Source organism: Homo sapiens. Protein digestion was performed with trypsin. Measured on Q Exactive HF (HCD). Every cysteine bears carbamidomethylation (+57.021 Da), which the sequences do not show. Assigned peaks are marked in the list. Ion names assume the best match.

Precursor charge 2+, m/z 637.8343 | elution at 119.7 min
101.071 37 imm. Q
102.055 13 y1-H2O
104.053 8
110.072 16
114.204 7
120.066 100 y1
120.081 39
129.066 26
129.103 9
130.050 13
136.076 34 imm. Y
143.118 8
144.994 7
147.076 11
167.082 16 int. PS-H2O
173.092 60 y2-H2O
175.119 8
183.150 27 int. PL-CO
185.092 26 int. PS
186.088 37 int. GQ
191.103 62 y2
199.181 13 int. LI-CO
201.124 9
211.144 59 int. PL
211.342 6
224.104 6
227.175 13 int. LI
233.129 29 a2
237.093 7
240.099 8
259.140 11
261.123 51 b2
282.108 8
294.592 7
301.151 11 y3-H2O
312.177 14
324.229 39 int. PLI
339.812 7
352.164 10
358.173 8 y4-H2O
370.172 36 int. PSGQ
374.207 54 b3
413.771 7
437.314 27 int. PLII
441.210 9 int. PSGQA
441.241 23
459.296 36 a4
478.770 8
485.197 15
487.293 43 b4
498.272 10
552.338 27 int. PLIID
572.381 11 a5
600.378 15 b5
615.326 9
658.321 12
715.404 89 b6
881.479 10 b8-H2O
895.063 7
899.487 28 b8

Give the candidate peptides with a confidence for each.
* YPLIIDPSGQAT | 99%

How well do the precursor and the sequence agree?
The calculated m/z comes out at 637.8350, for an error of -1.1 ppm.

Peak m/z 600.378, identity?
Identity of m/z 600.378: b5 - the first 5 residues (YPLII), charge 1+.

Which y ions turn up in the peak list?
y1 and y2.